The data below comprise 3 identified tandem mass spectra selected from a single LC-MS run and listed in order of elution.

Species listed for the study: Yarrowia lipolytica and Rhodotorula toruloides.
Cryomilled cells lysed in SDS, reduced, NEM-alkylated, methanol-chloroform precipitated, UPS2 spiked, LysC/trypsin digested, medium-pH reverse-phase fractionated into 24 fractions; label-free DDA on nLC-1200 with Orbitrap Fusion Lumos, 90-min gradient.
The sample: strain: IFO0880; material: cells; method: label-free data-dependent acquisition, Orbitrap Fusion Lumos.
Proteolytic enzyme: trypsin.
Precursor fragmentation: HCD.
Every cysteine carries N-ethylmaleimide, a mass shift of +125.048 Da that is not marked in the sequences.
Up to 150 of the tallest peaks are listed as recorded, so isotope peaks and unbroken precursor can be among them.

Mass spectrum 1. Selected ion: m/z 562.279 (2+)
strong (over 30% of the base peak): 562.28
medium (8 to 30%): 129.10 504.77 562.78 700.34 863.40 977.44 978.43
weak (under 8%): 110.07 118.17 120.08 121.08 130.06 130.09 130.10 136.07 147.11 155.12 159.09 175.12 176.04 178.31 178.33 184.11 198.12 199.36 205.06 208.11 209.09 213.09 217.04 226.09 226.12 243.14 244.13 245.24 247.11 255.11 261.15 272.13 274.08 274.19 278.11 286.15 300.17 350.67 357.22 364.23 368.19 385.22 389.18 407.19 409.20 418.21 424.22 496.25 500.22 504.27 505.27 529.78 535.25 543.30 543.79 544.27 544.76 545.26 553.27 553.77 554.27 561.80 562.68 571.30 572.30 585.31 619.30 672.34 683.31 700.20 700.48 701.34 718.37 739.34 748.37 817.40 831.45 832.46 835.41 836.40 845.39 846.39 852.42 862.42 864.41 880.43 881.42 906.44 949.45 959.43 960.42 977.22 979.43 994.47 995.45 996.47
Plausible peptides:
1) DRLWEYNK (0.99)
Modifications: none
Calculated mass: 1122.5458 Da
Interpreted peaks: [(129.10, "y1-18"), (130.09, "y1-17"), (130.10, "y1-18 13C"), (136.07, "Imm-Y"), (147.11, "y1"), (159.09, "Imm-W"), (243.14, "y2-18"), (244.13, "y2-17"), (255.11, "b2-17"), (261.15, "y2"), (272.13, "b2"), (278.11, "internal YN"), (350.67, "b5^2"), (357.22, "a3"), (368.19, "b3-17"), (385.22, "b3"), (407.19, "y3-17"), (424.22, "y3"), (496.25, "y7-17^2"), (504.77, "y7^2"), (505.27, "y7^2 13C"), (535.25, "y4-18"), (543.30, "a4"), (553.77, "precursor-17^2"), (554.27, "precursor-17^2 13C"), (562.28, "precursor^2"), (562.78, "precursor^2 13C"), (571.30, "b4"), (572.30, "b4 13C"), (585.31, "internal RLWE"), (672.34, "a5"), (683.31, "b5-17"), (700.34, "b5"), (701.34, "b5 13C"), (739.34, "y5"), (835.41, "a6"), (836.40, "a6 13C"), (845.39, "b6-18"), (852.42, "y6"), (863.40, "b6"), (864.41, "b6 13C"), (949.45, "a7"), (959.43, "b7-18"), (960.42, "b7-17"), (977.44, "b7")]

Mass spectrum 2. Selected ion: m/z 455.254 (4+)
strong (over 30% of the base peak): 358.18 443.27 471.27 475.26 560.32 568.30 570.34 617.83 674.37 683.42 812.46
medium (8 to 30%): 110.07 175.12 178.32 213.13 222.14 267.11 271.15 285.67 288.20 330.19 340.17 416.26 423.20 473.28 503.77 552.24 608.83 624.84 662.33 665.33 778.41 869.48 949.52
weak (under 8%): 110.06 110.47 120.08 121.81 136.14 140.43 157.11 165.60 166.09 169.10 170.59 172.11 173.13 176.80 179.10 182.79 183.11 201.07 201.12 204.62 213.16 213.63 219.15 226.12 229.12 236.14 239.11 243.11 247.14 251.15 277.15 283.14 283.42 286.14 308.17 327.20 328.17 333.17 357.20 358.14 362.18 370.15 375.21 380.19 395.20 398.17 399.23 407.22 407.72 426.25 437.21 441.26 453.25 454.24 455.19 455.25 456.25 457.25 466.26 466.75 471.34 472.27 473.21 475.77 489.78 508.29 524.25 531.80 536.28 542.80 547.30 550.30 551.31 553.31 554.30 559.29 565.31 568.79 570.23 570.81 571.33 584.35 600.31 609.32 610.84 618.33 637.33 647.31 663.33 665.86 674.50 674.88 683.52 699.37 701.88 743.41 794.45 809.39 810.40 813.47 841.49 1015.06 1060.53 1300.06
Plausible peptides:
1) RNSIIDGLHELPGQIR (0.99)
Modifications: none
Calculated mass: 1816.9908 Da
Interpreted peaks: [(110.07, "Imm-H"), (157.11, "y1-18"), (170.59, "b3-18^2"), (173.13, "internal SI-28"), (175.12, "y1"), (183.11, "internal SI-18"), (201.12, "internal SI"), (229.12, "internal ID"), (236.14, "b4^2"), (239.11, "internal HE-28"), (251.15, "internal LH"), (267.11, "internal HE"), (271.15, "b2"), (277.15, "y5-17^2"), (283.14, "internal PGQ"), (285.67, "y5^2"), (286.14, "internal IDG"), (288.20, "y2"), (308.17, "internal GLH"), (330.19, "a3"), (340.17, "b3-18"), (358.18, "b3"), (362.18, "internal LHE-18"), (380.19, "internal LHE"), (399.23, "y3-17"), (416.26, "y3"), (423.20, "internal DGLH"), (437.21, "internal GLHE"), (443.27, "a4"), (453.25, "b4-18"), (466.26, "y8-18^2"), (466.75, "y8-17^2"), (471.27, "b4"), (472.27, "b4 13C"), (473.28, "y4"), (475.26, "y8^2"), (475.77, "y8^2 13C"), (503.77, "b9^2"), (531.80, "y9^2"), (551.31, "y10-18^2"), (553.31, "y5-17"), (559.29, "b10-18^2"), (560.32, "y10^2"), (568.30, "b10^2"), (570.34, "y5"), (584.35, "b5"), (608.83, "y11-18^2"), (609.32, "y11-17^2"), (617.83, "y11^2"), (618.33, "y11^2 13C"), (624.84, "b11^2"), (665.86, "y12-17^2"), (674.37, "y12^2"), (674.88, "y12^2 13C"), (683.42, "y6"), (699.37, "b6"), (701.88, "b13^2"), (794.45, "y7-18"), (812.46, "y7"), (813.47, "y7 13C"), (841.49, "a8"), (869.48, "b8"), (949.52, "y8")]

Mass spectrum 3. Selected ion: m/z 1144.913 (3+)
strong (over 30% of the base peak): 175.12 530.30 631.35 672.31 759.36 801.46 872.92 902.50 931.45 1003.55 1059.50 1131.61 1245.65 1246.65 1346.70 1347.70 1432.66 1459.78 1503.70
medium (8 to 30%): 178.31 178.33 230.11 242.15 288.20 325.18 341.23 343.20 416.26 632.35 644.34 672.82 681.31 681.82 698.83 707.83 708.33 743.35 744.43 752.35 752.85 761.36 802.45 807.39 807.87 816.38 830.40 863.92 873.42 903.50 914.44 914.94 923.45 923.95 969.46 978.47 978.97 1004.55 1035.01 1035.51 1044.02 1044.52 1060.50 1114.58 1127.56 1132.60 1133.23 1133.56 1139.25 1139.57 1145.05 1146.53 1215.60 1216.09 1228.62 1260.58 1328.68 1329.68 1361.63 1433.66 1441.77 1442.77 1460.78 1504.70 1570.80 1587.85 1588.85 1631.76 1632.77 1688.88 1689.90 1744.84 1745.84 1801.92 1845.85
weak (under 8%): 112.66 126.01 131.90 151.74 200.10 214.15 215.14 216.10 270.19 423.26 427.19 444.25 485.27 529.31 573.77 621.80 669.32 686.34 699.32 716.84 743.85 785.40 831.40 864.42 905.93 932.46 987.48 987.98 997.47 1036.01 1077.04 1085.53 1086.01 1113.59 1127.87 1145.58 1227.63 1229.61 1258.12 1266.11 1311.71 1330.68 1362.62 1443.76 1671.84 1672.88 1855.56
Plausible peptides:
1) RLASTDDATQSNTAAQLTQLTNQTTGLTNQIR (0.99)
Modifications: none
Calculated mass: 3431.7241 Da
Interpreted peaks: [(175.12, "y1"), (200.10, "internal AQ"), (214.15, "internal QL-28"), (215.14, "internal LT"), (216.10, "internal QS"), (230.11, "internal TQ"), (242.15, "internal QL"), (270.19, "b2"), (288.20, "y2"), (325.18, "internal QLT-18"), (341.23, "b3"), (343.20, "internal QLT"), (416.26, "y3"), (444.25, "internal TQLT"), (529.31, "b5"), (530.30, "y4"), (573.77, "b11^2"), (631.35, "y5"), (632.35, "y5 13C"), (644.34, "b6"), (672.31, "b13-18^2"), (672.82, "b13-18^2 13C"), (681.31, "b13^2"), (681.82, "b13^2 13C"), (707.83, "b14-18^2"), (708.33, "b14-18^2 13C"), (716.84, "b14^2"), (743.35, "b15-18^2"), (743.85, "b15-18^2 13C"), (744.43, "y6"), (752.35, "b15^2"), (752.85, "b15^2 13C"), (759.36, "b7"), (801.46, "y7"), (802.45, "y7 13C"), (807.39, "b16-18^2"), (807.87, "b16-17^2"), (816.38, "b16^2"), (830.40, "b8"), (831.40, "b8 13C"), (863.92, "b17-18^2"), (864.42, "b17-18^2 13C"), (872.92, "b17^2"), (902.50, "y8"), (903.50, "y8 13C"), (914.44, "b18-18^2"), (914.94, "b18-18^2 13C"), (923.45, "b18^2"), (923.95, "b18^2 13C"), (931.45, "b9"), (932.46, "b9 13C"), (978.47, "b19-18^2"), (978.97, "b19-18^2 13C"), (987.48, "b19^2"), (987.98, "b19^2 13C"), (1003.55, "y9"), (1004.55, "y9 13C"), (1035.01, "b20-18^2"), (1035.51, "b20-18^2 13C"), (1036.01, "b20-18^2 13C2"), (1044.02, "b20^2"), (1044.52, "b20^2 13C"), (1059.50, "b10"), (1060.50, "b10 13C"), (1085.53, "b21-18^2"), (1113.59, "y10-18"), (1114.58, "y10-17"), (1131.61, "y10"), (1139.25, "precursor-17^3"), (1139.57, "precursor-17^3 13C"), (1146.53, "b11"), (1215.60, "b23^2"), (1216.09, "b23^2 13C"), (1227.63, "y11-18"), (1228.62, "y11-17"), (1229.61, "y11-17 13C"), (1245.65, "y11"), (1246.65, "y11 13C"), (1260.58, "b12"), (1266.11, "b24^2"), (1328.68, "y12-18"), (1329.68, "y12-17"), (1330.68, "y12-17 13C"), (1346.70, "y12"), (1347.70, "y12 13C"), (1361.63, "b13"), (1362.62, "b13 13C"), (1432.66, "b14"), (1433.66, "b14 13C"), (1441.77, "y13-18"), (1442.77, "y13-18 13C"), (1443.76, "y13-18 13C2"), (1459.78, "y13"), (1460.78, "y13 13C"), (1503.70, "b15"), (1504.70, "b15 13C"), (1587.85, "y14"), (1588.85, "y14 13C"), (1631.76, "b16"), (1632.77, "b16 13C"), (1688.88, "y15"), (1744.84, "b17"), (1745.84, "b17 13C")]